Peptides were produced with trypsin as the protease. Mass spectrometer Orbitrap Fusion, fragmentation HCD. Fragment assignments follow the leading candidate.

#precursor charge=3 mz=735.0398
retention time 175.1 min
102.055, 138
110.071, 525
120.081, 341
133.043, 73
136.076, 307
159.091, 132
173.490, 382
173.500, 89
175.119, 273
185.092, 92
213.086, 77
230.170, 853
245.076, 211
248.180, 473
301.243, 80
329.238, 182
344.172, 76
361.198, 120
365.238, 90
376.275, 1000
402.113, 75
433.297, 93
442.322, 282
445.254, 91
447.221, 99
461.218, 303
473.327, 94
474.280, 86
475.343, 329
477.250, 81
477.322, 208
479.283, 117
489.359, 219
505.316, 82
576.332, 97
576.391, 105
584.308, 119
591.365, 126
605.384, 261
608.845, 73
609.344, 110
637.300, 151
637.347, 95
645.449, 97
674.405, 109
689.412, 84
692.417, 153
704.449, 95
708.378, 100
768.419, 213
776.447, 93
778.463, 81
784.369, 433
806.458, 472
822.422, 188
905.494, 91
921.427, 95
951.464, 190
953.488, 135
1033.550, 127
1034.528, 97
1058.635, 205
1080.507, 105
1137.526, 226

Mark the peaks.
m/z 175.119: y1+ +R
m/z 361.198: y2+ +W
m/z 474.280: y3+ +L
m/z 637.347: y4+ +Y
m/z 708.378: y5+ +A
m/z 822.422: y6+ +N
m/z 951.464: y7+ +E
m/z 1080.507: y8+ +E
m/z 1137.526: y9+ +G
m/z 329.238: b1+ +[+229.1629]-V
m/z 442.322: b2+ +L
m/z 605.384: b3+ +Y
m/z 692.417: b4+ +S
m/z 806.458: b5+ +N
m/z 953.488: b6+ +M[+15.9949]
m/z 344.172: y2-NH3+
m/z 674.405: b4-H2O+
m/z 301.243: a1+
m/z 778.463: a5+
m/z 102.055: E immonium
m/z 136.076: Y immonium
m/z 159.091: W immonium
m/z 230.170: cleaved tag

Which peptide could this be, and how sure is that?
[+229.1629]-VLYSNM[+15.9949]LGEENAYLWR
Conf.: 0.99

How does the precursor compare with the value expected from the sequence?
The calculated m/z is 735.0400, so the error is -0.3 ppm.

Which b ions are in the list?
b1, b2, b3, b4, b5 and b6.

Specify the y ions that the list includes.
y1, y2, y3, y4, y5, y6, y7, y8 and y9.